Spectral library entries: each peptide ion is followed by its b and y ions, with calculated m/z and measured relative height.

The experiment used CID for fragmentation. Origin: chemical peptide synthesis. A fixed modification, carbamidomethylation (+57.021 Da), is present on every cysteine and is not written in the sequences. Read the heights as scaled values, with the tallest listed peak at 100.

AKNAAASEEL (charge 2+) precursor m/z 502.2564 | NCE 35
200.139 6 b2
228.632 2 b5++
261.145 16 y2
314.182 6 b3
372.188 17 b8++
385.219 20 b4
390.187 13 y3
436.709 75 b9++
456.257 55 b5
466.738 10 y9++
477.219 80 y4
527.294 100 b6
548.256 43 y5
614.326 31 b7
619.293 23 y6
690.330 5 y7
743.368 36 b8
804.373 14 y8
872.411 54 b9

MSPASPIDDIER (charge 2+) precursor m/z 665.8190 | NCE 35
387.170 2 b4
474.202 4 b5
532.273 2 y4
556.783 100 y10++
600.299 4 y11++
647.299 2 y5
857.436 20 y7
944.468 7 y8
1015.505 1 y9
1112.558 4 y10

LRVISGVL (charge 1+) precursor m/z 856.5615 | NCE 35
270.192 3 b2
369.261 3 b3
482.345 4 b4
569.377 8 b5
626.398 10 b6
725.467 30 b7
743.477 100 y7

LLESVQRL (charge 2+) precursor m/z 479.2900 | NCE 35
227.175 43 b2
288.203 10 y2
356.218 17 b3
366.206 8 y6++
413.743 37 b7++
416.262 37 y3
422.748 13 y7++
443.250 7 b4
515.330 11 y4
542.318 11 b5
602.362 40 y5
670.377 2 b6
731.405 100 y6
826.478 5 b7
844.489 6 y7

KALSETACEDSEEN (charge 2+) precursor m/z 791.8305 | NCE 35
262.103 5 y2
313.223 7 b3
391.146 2 y3
400.255 4 b4
478.178 6 y4
529.298 22 b5
553.245 2 b10++
593.205 9 y5
596.761 4 b11++
630.346 22 b6
661.282 18 b12++
701.383 58 b7
722.247 16 y6
725.804 100 b13++
861.413 35 b8
882.278 42 y7
953.315 18 y8
990.456 38 b9
1054.363 21 y9
1105.483 32 b10
1183.406 6 y10
1192.515 20 b11
1270.438 15 y11
1321.558 46 b12
1383.522 4 y12
1450.600 15 b13

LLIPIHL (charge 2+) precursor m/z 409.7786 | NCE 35
227.175 69 b2
269.161 1 y2
296.694 8 y5++
340.259 34 b3
344.231 1 b6++
479.298 84 y4
592.382 100 y5
705.466 3 y6

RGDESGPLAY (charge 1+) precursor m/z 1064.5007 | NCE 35
329.157 76 b3
458.199 61 b4
463.255 7 y4
520.277 2 y5
545.231 21 b5
602.253 36 b6
607.309 1 y6
699.306 7 b7
736.351 2 y7
812.390 39 b8
883.427 100 b9
908.400 3 y9

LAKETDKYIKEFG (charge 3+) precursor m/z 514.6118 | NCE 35
157.115 7 b3++
185.128 13 b2
223.108 9 y2
240.626 4 y4++
272.160 1 b5++
297.168 1 y5++
313.223 4 b3
329.674 3 b6++
352.150 3 y3
378.700 13 y6++
393.721 11 b7++
442.266 45 b4
475.253 28 b8++
480.245 63 y4
500.261 13 y8++
531.795 10 b9++
543.314 4 b5
550.785 18 y9++
593.329 43 y5
595.843 8 b10++
615.306 16 y10++
658.341 34 b6
660.364 29 b11++
679.354 77 y11++
714.872 100 y12++
733.898 9 b12++
756.393 42 y6
786.436 26 b7
884.488 6 y7
949.499 3 b8
1062.583 3 b9
1100.562 2 y9

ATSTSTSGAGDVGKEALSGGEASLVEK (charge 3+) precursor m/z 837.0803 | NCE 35
276.155 5 y2
361.172 1 b4
375.224 10 y3
448.204 2 b5
488.308 14 y4
545.293 5 y11++
549.251 1 b6
575.340 28 y5
580.812 1 y12++
636.284 3 b7
645.333 1 y13++
646.377 31 y6
675.313 11 b15++
693.305 14 b8
709.380 7 y14++
710.831 28 b16++
737.891 18 y15++
764.342 9 b9
767.373 58 b17++
775.420 19 y7
787.425 10 y16++
810.889 53 b18++
821.364 14 b10
844.939 1 y17++
867.911 8 b20++
873.449 20 y18++
889.463 98 y9
908.968 8 y19++
932.432 28 b21++
936.391 6 b11
937.479 27 y20++
967.951 11 b22++
976.495 100 y10
980.995 28 y21++
1011.467 21 b23++
1031.519 24 y22++
1035.459 6 b12
1068.009 6 b24++
1075.035 27 y23++
1089.579 26 y11
1092.480 4 b13
1117.543 29 b25++
1125.558 8 y24++
1160.616 8 y12
1169.074 21 y25++
1182.064 21 b26++
1220.575 3 b14
1289.658 2 y13
1349.618 2 b15
1420.655 5 b16
1533.739 3 b17

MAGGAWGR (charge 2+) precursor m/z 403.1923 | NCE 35
175.119 27 y1
203.085 30 b2
232.140 4 y2
260.106 5 b3
302.154 2 y6++
317.128 3 b4
337.672 2 y7++
388.165 10 b5
418.220 17 y3
489.257 6 y4
546.278 8 y5
574.244 3 b6
603.300 100 y6
631.266 1 b7
674.337 29 y7